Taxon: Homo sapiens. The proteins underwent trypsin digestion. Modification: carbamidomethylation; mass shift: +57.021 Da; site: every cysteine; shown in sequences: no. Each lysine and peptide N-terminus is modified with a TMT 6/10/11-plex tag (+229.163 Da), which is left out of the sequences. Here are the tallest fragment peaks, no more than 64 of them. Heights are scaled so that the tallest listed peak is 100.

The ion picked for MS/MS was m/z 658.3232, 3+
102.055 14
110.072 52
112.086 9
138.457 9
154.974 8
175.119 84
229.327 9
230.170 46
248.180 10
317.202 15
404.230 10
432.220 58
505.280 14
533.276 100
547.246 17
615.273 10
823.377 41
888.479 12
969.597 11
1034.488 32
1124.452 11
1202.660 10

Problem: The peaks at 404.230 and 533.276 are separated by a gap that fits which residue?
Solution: The observed gap, 129.046, agrees with the residue mass of glutamate (E), 129.043.

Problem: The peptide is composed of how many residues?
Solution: Length: 15 residues.

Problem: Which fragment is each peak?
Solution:
| m/z | ion |
|---|---|
| 175.12 | y_1 |
| 432.22 | y_3 |
| 547.25 | y_4 |
| 317.20 | b_1 |
| 404.23 | b_2 |
| 533.28 | b_3 |
| 1034.49 | b_8 |
| 823.38 | y_6-NH3 |
| 505.28 | a_3 |
| 102.06 | Imm-E |
| 110.07 | Imm-H |
| 112.09 | Imm-R-NH3 |
| 230.17 | intact tag |

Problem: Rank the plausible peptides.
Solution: {"SSEPSTSEVHRDQER": "secure, 99%"}

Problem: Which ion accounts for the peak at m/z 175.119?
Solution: The signal at m/z 175.119 is annotated y_1: the last residue (R), charge 1+.

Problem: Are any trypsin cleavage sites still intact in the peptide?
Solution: Cleavage did not occur after R11; the total is 1.